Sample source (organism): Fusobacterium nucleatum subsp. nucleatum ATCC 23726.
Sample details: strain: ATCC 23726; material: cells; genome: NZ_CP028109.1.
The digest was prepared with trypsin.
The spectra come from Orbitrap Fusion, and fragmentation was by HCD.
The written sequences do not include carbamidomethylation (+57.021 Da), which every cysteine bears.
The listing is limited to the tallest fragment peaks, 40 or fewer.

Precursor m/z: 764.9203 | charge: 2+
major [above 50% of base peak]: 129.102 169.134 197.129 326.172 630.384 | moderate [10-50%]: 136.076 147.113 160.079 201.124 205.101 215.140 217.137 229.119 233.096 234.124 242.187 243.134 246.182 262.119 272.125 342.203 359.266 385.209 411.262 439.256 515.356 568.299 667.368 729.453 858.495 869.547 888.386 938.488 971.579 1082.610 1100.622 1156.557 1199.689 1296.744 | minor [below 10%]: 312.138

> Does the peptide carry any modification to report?
No, none.

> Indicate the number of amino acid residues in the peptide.
It contains 14 residues.

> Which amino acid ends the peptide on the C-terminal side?
Valine, i.e. V.

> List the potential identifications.
MTPVEIEVDGVLKV
Match probability: 99%

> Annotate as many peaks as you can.
326.17,internal-PVE
630.38,y6
1100.62,y10
246.18,y2
515.36,y5
205.10,a2
568.30,internal-PVEIE
971.58,y9
858.50,y8
729.45,y7
439.26,internal-PVEI
272.13,internal-VDG
1199.69,y11
1296.74,y12
359.27,y3
385.21,internal-DGVL
233.10,b2
667.37,internal-PVEIEV
1082.61,y10-H2O
342.20,internal-VEI
312.14,b3-H2O

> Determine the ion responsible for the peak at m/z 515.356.
m/z 515.356 represents y5, namely the last 5 residues (GVLKV), charge 1+.

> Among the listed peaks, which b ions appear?
b2.